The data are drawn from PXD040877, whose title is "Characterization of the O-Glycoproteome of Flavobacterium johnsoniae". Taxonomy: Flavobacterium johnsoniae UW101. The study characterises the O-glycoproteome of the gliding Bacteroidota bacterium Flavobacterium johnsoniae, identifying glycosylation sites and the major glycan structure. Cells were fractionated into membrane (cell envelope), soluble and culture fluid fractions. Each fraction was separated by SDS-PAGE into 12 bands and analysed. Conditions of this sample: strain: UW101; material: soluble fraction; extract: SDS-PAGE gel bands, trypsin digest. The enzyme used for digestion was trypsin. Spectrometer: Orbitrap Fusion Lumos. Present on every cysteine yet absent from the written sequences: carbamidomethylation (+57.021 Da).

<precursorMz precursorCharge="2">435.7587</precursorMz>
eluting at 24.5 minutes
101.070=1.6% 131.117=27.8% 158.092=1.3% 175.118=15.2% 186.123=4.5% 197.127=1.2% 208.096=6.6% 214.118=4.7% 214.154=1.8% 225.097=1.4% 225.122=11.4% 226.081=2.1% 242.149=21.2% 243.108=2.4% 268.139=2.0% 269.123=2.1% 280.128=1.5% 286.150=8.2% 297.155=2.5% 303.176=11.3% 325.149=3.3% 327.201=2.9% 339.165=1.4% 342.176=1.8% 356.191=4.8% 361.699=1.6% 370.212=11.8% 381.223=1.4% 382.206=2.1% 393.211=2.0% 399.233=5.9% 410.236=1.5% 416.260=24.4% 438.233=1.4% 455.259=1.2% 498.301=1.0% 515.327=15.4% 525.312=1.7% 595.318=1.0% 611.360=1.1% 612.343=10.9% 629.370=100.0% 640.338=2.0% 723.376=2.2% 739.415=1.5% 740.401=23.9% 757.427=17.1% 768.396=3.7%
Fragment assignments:
m/z 175.118: y1
m/z 303.176: y2
m/z 416.260: y3
m/z 515.327: y4
m/z 629.370: y5
m/z 757.427: y6
m/z 242.149: b2
m/z 356.191: b3
m/z 455.259: b4
m/z 158.092: y1-NH3
m/z 286.150: y2-NH3
m/z 399.233: y3-NH3
m/z 498.301: y4-NH3
m/z 612.343: y5-NH3
m/z 740.401: y6-NH3
m/z 225.122: b2-NH3
m/z 339.165: b3-NH3
m/z 438.233: b4-NH3
m/z 214.154: a2
m/z 186.123: internal-NV-CO
m/z 214.118: internal-NV
m/z 243.108: internal-QN
m/z 327.201: internal-NVL
m/z 342.176: internal-QNV
m/z 101.070: Imm-Q
Leading candidate: LQNVLQR (confidence 0.50); or IQNVLQR (confidence 0.50)